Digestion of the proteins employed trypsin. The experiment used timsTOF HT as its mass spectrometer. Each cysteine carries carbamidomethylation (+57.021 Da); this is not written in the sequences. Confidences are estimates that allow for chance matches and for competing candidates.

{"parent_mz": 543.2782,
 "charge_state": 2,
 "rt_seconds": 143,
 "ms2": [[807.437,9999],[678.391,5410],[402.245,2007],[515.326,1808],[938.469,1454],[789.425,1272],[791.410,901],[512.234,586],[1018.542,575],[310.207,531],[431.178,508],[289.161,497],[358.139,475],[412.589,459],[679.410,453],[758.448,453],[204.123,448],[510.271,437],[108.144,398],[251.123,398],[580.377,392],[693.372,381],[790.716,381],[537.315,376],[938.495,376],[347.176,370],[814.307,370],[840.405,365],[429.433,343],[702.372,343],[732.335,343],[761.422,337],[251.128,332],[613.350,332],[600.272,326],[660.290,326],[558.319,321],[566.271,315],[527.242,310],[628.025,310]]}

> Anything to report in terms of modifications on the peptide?
No, nothing to report.

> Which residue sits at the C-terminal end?
Arginine (R)

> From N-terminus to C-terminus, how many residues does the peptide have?
Number of residues: 8.

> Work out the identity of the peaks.
y(2) +NR 289.161 | y(3) +L 402.245 | y(4) +I 515.326 | y(5) +Y 678.391 | y(6) +E 807.437 | y(7) +M 938.469 | y(6)-H2O 789.425 | a(2) 251.123

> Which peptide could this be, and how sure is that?
FMEYILNR
Estimated confidence: confident

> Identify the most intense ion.
The peak at m/z 807.437 is the ion y(6), which here means the last 6 residues (EYILNR), charge 1+.

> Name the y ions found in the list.
y2, y3, y4, y5, y6 and y7.